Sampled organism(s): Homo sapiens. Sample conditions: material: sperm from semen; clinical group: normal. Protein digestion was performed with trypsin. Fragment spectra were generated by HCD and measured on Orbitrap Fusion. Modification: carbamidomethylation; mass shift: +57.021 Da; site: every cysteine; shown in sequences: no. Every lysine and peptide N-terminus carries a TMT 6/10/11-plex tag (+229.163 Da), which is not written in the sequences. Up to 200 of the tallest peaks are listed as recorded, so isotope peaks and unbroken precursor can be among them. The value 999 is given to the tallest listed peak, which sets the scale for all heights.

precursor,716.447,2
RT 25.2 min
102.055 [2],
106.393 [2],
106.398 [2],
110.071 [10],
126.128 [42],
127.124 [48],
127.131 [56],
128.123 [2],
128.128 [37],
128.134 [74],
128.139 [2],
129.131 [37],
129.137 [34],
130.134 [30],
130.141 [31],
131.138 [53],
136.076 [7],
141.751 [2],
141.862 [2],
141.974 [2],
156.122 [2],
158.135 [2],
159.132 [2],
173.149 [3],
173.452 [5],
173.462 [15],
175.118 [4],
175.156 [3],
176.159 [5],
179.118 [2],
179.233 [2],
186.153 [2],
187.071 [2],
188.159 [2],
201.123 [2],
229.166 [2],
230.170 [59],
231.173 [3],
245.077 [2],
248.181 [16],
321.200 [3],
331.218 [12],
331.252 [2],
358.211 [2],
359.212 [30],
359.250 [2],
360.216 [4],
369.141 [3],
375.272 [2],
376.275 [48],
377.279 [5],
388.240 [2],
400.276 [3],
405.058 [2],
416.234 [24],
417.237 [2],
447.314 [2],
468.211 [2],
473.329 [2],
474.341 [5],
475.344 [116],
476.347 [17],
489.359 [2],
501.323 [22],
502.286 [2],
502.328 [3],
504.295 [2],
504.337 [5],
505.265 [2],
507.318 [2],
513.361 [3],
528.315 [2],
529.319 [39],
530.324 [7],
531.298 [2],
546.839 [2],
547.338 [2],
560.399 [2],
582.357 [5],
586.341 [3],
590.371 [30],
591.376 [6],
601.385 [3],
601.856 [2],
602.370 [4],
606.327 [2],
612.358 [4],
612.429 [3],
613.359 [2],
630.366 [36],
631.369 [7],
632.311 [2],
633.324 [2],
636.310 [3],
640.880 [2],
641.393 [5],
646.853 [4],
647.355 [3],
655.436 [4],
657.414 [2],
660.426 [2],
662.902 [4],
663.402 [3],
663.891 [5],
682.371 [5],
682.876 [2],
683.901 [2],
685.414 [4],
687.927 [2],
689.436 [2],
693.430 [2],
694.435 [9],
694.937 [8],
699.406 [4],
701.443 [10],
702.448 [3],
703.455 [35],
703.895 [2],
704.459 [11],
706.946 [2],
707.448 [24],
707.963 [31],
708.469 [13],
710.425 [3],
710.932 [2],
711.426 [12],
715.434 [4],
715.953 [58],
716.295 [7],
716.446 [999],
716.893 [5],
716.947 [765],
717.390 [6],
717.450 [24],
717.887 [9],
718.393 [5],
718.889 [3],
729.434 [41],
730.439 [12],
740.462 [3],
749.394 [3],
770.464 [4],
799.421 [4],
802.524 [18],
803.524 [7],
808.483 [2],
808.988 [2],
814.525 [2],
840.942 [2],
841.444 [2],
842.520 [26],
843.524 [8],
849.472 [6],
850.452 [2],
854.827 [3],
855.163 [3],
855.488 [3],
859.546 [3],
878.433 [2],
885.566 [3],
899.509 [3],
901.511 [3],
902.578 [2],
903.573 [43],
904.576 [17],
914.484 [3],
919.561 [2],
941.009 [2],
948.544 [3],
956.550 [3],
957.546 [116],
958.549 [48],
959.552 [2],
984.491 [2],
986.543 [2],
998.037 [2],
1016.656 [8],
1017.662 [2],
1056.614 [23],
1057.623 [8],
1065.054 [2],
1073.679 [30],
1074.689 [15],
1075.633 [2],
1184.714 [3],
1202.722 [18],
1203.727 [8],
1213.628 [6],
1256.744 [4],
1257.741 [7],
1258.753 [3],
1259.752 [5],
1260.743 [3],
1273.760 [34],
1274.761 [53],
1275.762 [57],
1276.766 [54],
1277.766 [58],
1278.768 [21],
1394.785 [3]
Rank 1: EGITVIDVK
Assignment confidence: high, 99%
Runners-up: none
Calculated mass: 1430.8750 Da
Share of listed intensity explained: 79%
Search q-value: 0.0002
Protein: Protein FAM78A (FAM78A, Q5JUQ0)
Position in protein: 36-44
Measured neutral mass: 1430.879 Da
Explained peaks:
m/z 102.055: imm. E
m/z 126.128: reporter
m/z 127.124: reporter
m/z 127.131: reporter
m/z 128.123: reporter
m/z 128.128: reporter
m/z 128.134: reporter
m/z 128.139: reporter
m/z 129.131: reporter
m/z 129.137: reporter
m/z 130.134: reporter
m/z 130.141: reporter
m/z 131.138: reporter
m/z 201.123: TV internal
m/z 230.170: cleaved tag
m/z 231.173: cleaved tag iso1
m/z 331.218: a1
m/z 359.212: b1
m/z 359.250: y1-NH3
m/z 360.216: b1 iso1
m/z 376.275: y1
m/z 377.279: y1 iso1
m/z 388.240: a2
m/z 416.234: b2
m/z 417.237: b2 iso1
m/z 475.344: y2
m/z 476.347: y2 iso1
m/z 501.323: a3
m/z 502.328: a3 iso1
m/z 529.319: b3
m/z 530.324: b3 iso1
m/z 590.371: y3
m/z 591.376: y3 iso1
m/z 602.370: a4
m/z 612.358: b4-H2O
m/z 613.359: b4-H2O iso1
m/z 630.366: b4
m/z 631.369: b4 iso1
m/z 701.443: a5
m/z 702.448: a5 iso1
m/z 703.455: y4
m/z 704.459: y4 iso1
m/z 711.426: b5-H2O
m/z 716.446: prec++
m/z 716.947: prec++ iso1
m/z 717.450: prec++ iso2
m/z 729.434: b5
m/z 730.439: b5 iso1
m/z 802.524: y5
m/z 803.524: y5 iso1
m/z 814.525: a6
m/z 842.520: b6
m/z 843.524: b6 iso1
m/z 885.566: y6-H2O
m/z 903.573: y6
m/z 904.576: y6 iso1
m/z 957.546: b7
m/z 958.549: b7 iso1
m/z 959.552: b7 iso2
m/z 1016.656: y7
m/z 1017.662: y7 iso1
m/z 1056.614: b8
m/z 1057.623: b8 iso1
m/z 1073.679: y8
m/z 1074.689: y8 iso1